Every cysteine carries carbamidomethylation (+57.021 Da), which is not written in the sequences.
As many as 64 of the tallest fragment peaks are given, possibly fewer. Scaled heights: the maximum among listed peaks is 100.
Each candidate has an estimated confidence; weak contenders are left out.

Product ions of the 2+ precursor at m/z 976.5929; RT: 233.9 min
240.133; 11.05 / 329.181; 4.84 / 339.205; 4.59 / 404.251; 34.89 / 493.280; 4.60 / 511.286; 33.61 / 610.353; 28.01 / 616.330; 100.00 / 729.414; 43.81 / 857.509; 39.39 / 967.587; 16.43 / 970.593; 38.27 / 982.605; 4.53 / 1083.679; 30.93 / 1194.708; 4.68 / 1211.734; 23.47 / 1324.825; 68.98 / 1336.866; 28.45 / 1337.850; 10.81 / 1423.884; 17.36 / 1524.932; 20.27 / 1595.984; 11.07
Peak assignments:
- 616.330: y6
- 1324.825: y12
- 729.414: y7
- 857.509: y8
- 970.593: y9
- 404.251: y4
- 511.286: b6-H2O
- 1083.679: y10
- 1336.866: b13
- 610.353: b7-H2O
- 1211.734: y11
- 1524.932: y14
- 1423.884: y13
- 967.587: p-H2O++
- 1595.984: y15
- 240.133: b3-H2O
- 329.181: internal-GTVA
- 1194.708: y11-NH3
- 339.205: b4-H2O
- 982.605: b10
Candidates: {"VGTVATVLQLLKLPDGTVK": "99%"}
Elemental formula: C89H158N22O26
Calculated monoisotopic mass: 1951.1718 Da
Matched intensity: 97%
Backbone bonds with an ion: 11 of 18
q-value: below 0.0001
From protein: Lon protease (lon-II, Q88KI8)
Neutral mass: 1951.171 Da
Order taken from the database: V1-V4, P14-D15, G16-K19

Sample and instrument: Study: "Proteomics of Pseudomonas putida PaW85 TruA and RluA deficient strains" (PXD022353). organism=Pseudomonas putida KT2440. Experimental condition: strain: PaW85 (KT2440 isogenic); material: whole cells; genotype: rluA deletion; medium: M9 glucose + casamino acids; time: mid-log phase. Protein digestion was performed with trypsin. Run on LTQ Orbitrap XL.